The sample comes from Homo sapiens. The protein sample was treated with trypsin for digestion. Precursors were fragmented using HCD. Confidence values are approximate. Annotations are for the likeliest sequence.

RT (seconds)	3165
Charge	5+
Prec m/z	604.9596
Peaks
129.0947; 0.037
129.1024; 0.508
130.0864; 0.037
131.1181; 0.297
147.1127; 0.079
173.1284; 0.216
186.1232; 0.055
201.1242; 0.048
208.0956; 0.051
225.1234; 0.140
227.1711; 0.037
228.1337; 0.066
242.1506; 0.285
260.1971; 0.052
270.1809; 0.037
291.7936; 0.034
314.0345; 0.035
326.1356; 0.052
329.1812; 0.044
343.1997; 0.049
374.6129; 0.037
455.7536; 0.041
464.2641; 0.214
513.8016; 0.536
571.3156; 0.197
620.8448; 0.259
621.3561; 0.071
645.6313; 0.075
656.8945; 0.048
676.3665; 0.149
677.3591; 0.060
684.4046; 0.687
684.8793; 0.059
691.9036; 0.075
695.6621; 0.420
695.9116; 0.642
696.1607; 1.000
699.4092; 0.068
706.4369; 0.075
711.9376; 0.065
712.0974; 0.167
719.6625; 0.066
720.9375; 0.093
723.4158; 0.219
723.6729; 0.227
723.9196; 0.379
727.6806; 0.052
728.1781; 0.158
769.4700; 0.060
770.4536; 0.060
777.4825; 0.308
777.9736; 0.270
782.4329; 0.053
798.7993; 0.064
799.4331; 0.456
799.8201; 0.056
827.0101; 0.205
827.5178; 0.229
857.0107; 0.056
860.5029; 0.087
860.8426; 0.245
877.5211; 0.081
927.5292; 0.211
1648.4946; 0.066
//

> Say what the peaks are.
[(129.1024, "y1-H2O"), (130.0864, "y1-NH3"), (147.1127, "y1"), (173.1284, "int(SL-CO)"), (186.1232, "int(GK)"), (201.1242, "int(SL)"), (225.1234, "b2-NH3"), (228.1337, "int(VQ)"), (242.1506, "b2"), (260.1971, "y2"), (329.1812, "b3"), (343.1997, "int(DVK)"), (455.7536, "y8-NH3++"), (464.2641, "y8++"), (513.8016, "y9++"), (571.3156, "y10++"), (620.8448, "y11++"), (676.3665, "y12-NH3++"), (684.4046, "y6"), (684.8793, "y12++"), (711.9376, "b13-H2O++"), (720.9375, "b13++"), (723.4158, "b7-H2O"), (777.4825, "b14++"), (782.4329, "y14-NH3++"), (798.7993, "y21+++"), (799.4331, "y7"), (827.0101, "b15++"), (827.5178, "b15++ iso1"), (860.5029, "y23+++"), (860.8426, "y23+++ iso1"), (927.5292, "y8")]

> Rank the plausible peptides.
{"LQSLGKNFALRVLLVQVDVKDPQQALK": 0.99}

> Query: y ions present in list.
y1, y2, y6, y7, y8, y9, y10, y11, y12, y21 and y23.